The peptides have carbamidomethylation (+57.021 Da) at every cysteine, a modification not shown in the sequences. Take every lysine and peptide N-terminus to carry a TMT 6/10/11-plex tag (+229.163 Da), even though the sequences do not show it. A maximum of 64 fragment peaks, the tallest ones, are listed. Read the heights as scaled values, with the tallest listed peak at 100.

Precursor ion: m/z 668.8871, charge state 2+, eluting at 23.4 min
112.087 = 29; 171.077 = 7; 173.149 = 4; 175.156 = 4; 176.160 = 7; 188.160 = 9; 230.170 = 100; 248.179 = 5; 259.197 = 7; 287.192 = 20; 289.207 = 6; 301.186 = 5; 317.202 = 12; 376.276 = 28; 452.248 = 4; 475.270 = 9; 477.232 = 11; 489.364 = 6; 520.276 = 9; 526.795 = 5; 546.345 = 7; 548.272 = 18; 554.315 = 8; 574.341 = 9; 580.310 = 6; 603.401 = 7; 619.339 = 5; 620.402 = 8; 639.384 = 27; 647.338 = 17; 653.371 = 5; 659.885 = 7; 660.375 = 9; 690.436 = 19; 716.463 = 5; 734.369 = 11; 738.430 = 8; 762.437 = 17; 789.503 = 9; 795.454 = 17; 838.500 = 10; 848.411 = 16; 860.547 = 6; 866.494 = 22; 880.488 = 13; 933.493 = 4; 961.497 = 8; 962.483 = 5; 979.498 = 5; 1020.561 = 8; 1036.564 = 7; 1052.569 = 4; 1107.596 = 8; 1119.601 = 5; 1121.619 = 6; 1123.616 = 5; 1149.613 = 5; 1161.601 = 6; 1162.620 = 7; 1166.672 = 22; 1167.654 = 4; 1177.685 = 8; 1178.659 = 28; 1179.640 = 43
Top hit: SCAVSNLK
How sure: 99%
Other candidates: none found
Molecular formula: C51[13C]8H103N13[15N]2O17S
Theoretical neutral mass: 1335.7586 Da
Error: +0.8 ppm
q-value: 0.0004
Order taken from the database: none
Fragment annotation:
whole tag	230.170
a1	289.207
b1	317.202
y1	376.276
b2	477.232
y2	489.364
a3	520.276
b3	548.272
y3	603.401
a4	619.339
b4	647.338
parent-H2O++	659.885
parent-NH3++	660.375
y4	690.436
b5	734.369
y5	789.503
b6	848.411
y6	860.547
b7	961.497
y7	1020.561

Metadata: Sample organism: Homo sapiens. Sample details: run type: fraction series; material: synovial tissue; mixed groups: rheumatoid arthritis pools and osteoarthritis pools; extract: high pH reversed-phase peptide fraction. Cleavage enzyme: trypsin. MS/MS on Q Exactive, fragmentation by HCD.